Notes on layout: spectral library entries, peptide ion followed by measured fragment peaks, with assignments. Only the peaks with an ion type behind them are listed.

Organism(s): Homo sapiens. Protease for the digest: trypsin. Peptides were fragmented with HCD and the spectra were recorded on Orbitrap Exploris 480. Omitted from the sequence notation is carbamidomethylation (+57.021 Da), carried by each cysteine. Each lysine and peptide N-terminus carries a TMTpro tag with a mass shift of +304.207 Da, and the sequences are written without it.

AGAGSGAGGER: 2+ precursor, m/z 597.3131
m/z 112.087, h 19, ion imm R-NH3;
m/z 158.092, h 25, ion y1-NH3;
m/z 175.119, h 100, ion y1;
m/z 244.093, h 8, ion int. GGE;
m/z 287.135, h 8, ion y2-NH3;
m/z 305.214, h 31, ion tag ion;
m/z 344.156, h 16, ion y3-NH3;
m/z 348.257, h 12, ion a1;
m/z 376.251, h 25, ion b1;
m/z 401.177, h 19, ion y4-NH3;
m/z 418.204, h 11, ion y4;
m/z 433.272, h 12, ion b2;
m/z 489.242, h 7, ion y5;
m/z 504.312, h 12, ion b3;
m/z 529.237, h 7, ion y6-NH3;
m/z 546.263, h 14, ion y6;
m/z 561.331, h 10, ion b4;
m/z 633.294, h 9, ion y7;
m/z 648.364, h 9, ion b5;
m/z 673.289, h 8, ion y8-NH3;
m/z 690.318, h 11, ion y8;
m/z 705.384, h 21, ion b6;
m/z 748.426, h 7, ion a7;
m/z 761.354, h 10, ion y9;
m/z 776.422, h 14, ion b7;
m/z 801.347, h 10, ion y10-NH3;
m/z 818.375, h 33, ion y10;
m/z 833.442, h 9, ion b8
Probability: 99%

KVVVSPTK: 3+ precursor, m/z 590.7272
m/z 305.214, h 40, ion tag ion;
m/z 369.261, h 45, ion b1 2+;
m/z 418.795, h 65, ion b2 2+;
m/z 451.319, h 69, ion y1;
m/z 468.330, h 64, ion b3 2+;
m/z 517.864, h 35, ion b4 2+;
m/z 552.368, h 35, ion y2;
m/z 561.380, h 28, ion b5 2+;
m/z 649.420, h 100, ion y3;
m/z 736.452, h 86, ion y4;
m/z 737.516, h 21, ion b1;
m/z 835.520, h 35, ion y5;
m/z 836.585, h 20, ion b2;
m/z 934.588, h 19, ion y6;
m/z 935.657, h 17, ion b3;
m/z 1033.654, h 14, ion y7;
m/z 1121.753, h 11, ion b5
Probability: 99%

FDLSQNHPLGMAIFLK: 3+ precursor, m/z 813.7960
m/z 110.071, h 100, ion imm H;
m/z 120.081, h 14, ion imm F;
m/z 183.149, h 13, ion int. PL-CO;
m/z 211.144, h 7, ion int. PL;
m/z 216.098, h 3, ion int. SQ;
m/z 235.119, h 6, ion int. HP;
m/z 260.106, h 5, ion int. GMA;
m/z 268.166, h 17, ion int. PLG;
m/z 305.215, h 14, ion tag ion;
m/z 399.206, h 5, ion int. PLGM;
m/z 451.320, h 38, ion y1;
m/z 452.284, h 10, ion b1;
m/z 470.244, h 12, ion int. PLGMA;
m/z 564.404, h 22, ion y2;
m/z 567.310, h 33, ion b2;
m/z 573.797, h 15, ion b7 2+;
m/z 583.327, h 5, ion int. PLGMAI;
m/z 678.866, h 4, ion b9 2+;
m/z 680.394, h 21, ion b3;
m/z 707.376, h 9, ion b10 2+;
m/z 711.473, h 30, ion y3;
m/z 749.416, h 7, ion b4-H2O;
m/z 767.426, h 14, ion b4;
m/z 772.897, h 6, ion b11 2+;
m/z 808.414, h 6, ion b12 2+;
m/z 824.557, h 11, ion y4;
m/z 867.491, h 4, ion a5;
m/z 877.475, h 5, ion b5-H2O;
m/z 895.490, h 18, ion b5;
m/z 895.600, h 8, ion y5;
m/z 981.534, h 8, ion a6;
m/z 1009.528, h 40, ion b6;
m/z 1083.656, h 7, ion y7;
m/z 1118.593, h 6, ion a7;
m/z 1129.561, h 4, ion b7-NH3;
m/z 1146.587, h 8, ion b7;
m/z 1293.794, h 8, ion y9
Probability: 99%

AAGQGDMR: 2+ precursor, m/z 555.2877
m/z 112.087, h 4, ion imm R-NH3;
m/z 157.108, h 1, ion y1-H2O;
m/z 158.092, h 8, ion y1-NH3;
m/z 175.119, h 23, ion y1;
m/z 186.087, h 2, ion int. GQ;
m/z 288.149, h 1, ion y2-H2O;
m/z 289.133, h 9, ion y2-NH3;
m/z 301.115, h 1, ion int. QGD;
m/z 305.214, h 3, ion tag ion;
m/z 306.160, h 100, ion y2;
m/z 348.257, h 3, ion a1;
m/z 358.135, h 1, ion int. GQGD;
m/z 376.252, h 9, ion b1;
m/z 404.160, h 2, ion y3-NH3;
m/z 421.186, h 1, ion y3;
m/z 447.289, h 7, ion b2;
m/z 461.182, h 2, ion y4-NH3;
m/z 478.209, h 1, ion y4;
m/z 504.311, h 4, ion b3;
m/z 604.374, h 1, ion a4;
m/z 632.369, h 3, ion b4;
m/z 646.261, h 2, ion y6-NH3;
m/z 663.288, h 2, ion y6;
m/z 689.389, h 2, ion b5;
m/z 717.299, h 1, ion y7-NH3;
m/z 734.326, h 4, ion y7;
m/z 787.393, h 1, ion b6-NH3;
m/z 804.418, h 12, ion b6
Probability: 99%